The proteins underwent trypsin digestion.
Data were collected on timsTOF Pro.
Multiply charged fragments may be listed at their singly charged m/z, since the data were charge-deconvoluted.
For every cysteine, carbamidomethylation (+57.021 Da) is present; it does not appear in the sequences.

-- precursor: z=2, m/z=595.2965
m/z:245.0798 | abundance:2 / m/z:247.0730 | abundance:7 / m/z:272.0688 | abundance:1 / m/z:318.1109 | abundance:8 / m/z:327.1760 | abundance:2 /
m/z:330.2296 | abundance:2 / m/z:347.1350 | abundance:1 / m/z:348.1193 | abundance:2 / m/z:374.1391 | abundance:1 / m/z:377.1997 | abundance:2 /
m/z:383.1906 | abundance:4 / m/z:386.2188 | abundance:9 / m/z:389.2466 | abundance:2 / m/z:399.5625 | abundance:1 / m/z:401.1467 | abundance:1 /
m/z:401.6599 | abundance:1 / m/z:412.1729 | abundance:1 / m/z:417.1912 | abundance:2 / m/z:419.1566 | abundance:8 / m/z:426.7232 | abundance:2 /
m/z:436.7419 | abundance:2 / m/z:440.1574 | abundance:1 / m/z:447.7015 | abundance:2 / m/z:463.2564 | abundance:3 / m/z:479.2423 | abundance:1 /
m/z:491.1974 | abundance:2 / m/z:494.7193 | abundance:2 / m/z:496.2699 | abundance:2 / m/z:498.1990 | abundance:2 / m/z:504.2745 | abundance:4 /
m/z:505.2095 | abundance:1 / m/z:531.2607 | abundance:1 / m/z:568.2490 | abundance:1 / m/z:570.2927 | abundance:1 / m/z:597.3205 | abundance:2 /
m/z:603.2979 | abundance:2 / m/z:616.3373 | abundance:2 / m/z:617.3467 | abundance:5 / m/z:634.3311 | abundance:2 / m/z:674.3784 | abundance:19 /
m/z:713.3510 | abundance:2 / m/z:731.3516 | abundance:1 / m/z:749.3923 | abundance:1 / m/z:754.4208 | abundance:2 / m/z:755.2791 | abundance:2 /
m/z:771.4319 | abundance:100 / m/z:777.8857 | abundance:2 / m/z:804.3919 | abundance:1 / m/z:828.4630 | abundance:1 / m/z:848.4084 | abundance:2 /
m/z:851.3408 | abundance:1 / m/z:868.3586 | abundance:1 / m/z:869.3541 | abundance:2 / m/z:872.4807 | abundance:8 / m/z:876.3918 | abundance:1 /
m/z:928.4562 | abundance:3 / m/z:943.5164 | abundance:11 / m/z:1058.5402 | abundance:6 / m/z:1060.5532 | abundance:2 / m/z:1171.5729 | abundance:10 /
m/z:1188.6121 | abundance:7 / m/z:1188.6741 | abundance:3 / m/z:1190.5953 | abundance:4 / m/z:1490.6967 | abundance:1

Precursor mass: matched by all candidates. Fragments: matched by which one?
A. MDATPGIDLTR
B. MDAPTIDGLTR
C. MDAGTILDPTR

The answer is A, MDATPGIDLTR. Count of matched b and y ions: 12 for A, 8 for B and 6 for C.

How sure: 0.99
Peak identities: {"389.2466": "y3", "504.2745": "y4", "674.3784": "y6", "771.4319": "y7", "386.2188": "y7 2+", "872.4807": "y8", "436.7419": "y8 2+", "943.5164": "y9", "1058.5402": "y10", "247.0730": "b2", "318.1109": "b3", "419.1566": "b4", "463.2564": "y9-H2O 2+", "401.1467": "b4-H2O", "498.1990": "b5-H2O", "383.1906": "internal PGID", "496.2699": "internal PGIDL", "597.3205": "internal PGIDLT"}